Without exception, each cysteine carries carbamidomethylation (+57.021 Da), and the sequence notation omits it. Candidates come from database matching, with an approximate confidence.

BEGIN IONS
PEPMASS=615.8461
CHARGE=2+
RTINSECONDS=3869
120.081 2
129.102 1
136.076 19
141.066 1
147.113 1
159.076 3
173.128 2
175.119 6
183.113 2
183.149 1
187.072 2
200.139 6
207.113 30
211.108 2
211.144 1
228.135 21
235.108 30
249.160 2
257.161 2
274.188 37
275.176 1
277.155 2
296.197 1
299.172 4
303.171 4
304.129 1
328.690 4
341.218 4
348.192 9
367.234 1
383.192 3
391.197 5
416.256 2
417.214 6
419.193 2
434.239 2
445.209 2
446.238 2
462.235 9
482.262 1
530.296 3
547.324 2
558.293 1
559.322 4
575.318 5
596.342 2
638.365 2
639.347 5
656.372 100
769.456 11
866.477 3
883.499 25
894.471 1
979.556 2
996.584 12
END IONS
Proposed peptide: AYLNIPLGDVR, probability 70%; or AYLNLPLGDVR, probability 30%
I/L variants: identical fragment masses.
Neutral mass: 1229.678 Da
Matched peaks (first sequence): imm. Y at 136.076, y1+ at 175.119, int IP-CO at 183.149, int LN-CO at 200.139, a2+ at 207.113, int IP at 211.144, int LN at 228.135, b2+ at 235.108, int YL-CO at 249.160, y2-NH3+ at 257.161, y2+ at 274.188, int YL at 277.155, y6++ at 328.690, int LNI at 341.218, b3+ at 348.192, int PLGD at 383.192, int YLN at 391.197, a4+ at 434.239, b4-NH3+ at 445.209, y4+ at 446.238, b4+ at 462.235, int PLGDV at 482.262, a5+ at 547.324, b5-NH3+ at 558.293, y5+ at 559.322, b5+ at 575.318, y6-H2O+ at 638.365, y6-NH3+ at 639.347, y6+ at 656.372, y7+ at 769.456, y8-NH3+ at 866.477, y8+ at 883.499, y9-NH3+ at 979.556, y9+ at 996.584

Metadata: Digested with trypsin. Fragmentation by HCD; spectra measured on Orbitrap Exploris 480.